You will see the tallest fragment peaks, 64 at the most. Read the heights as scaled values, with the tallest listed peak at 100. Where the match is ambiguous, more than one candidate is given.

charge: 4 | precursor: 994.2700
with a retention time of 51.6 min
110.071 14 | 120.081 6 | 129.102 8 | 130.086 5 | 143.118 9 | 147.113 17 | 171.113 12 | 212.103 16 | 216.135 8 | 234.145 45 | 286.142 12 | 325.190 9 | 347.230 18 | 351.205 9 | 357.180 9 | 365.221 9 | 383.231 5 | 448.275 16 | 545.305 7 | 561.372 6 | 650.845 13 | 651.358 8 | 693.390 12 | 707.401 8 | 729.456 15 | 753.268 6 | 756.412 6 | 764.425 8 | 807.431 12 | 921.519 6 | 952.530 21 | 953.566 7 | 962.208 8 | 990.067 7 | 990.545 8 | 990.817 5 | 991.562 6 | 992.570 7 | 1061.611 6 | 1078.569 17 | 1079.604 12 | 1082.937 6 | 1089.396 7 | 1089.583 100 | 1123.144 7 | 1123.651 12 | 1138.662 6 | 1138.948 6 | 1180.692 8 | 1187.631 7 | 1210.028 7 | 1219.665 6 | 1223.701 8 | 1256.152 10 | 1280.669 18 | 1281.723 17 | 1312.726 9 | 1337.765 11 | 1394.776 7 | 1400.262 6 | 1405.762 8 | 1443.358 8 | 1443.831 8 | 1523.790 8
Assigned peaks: 147.113 [y1 +K], 234.145 [y2 +S], 347.230 [y3 +I], 448.275 [y4 +T], 729.456 [y7 +PAL], 171.113 [b2 +VA], 952.530 [b8], 1089.583 [b9 +H], 545.305 [b9^2], 650.845 [b11^2 +PN], 129.102 [y1-H2O], 130.086 [y1-NH3], 216.135 [y2-H2O], 143.118 [a2], 212.103 [int. PN], 325.190 [int. PNI], 383.231 [int. PALT], 110.071 [H immonium], 120.081 [F immonium]
Peptide call: VAFTTRIYHPNINSN(+0.98)GSIC(+57.02)LDILRSQWSPALTISK, 40% or VAFTTRIYHPNINSNGSIC(+57.02)LDILRSQWSPALTISK via the M+1 peak, 35% or VAFTTRIYHPNIN(+0.98)SNGSIC(+57.02)LDILRSQWSPALTISK, 5% or VAFTTRIYHPNINSNGSIC(+57.02)LDILRSQ(+0.98)WSPALTISK, 5%
Precursor neutral mass: 3973.051 Da

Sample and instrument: The sample comes from Homo sapiens. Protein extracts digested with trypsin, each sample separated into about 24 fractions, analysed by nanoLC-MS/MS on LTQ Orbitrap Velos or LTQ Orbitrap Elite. Protein cleavage by trypsin. Method used for fragmentation: HCD.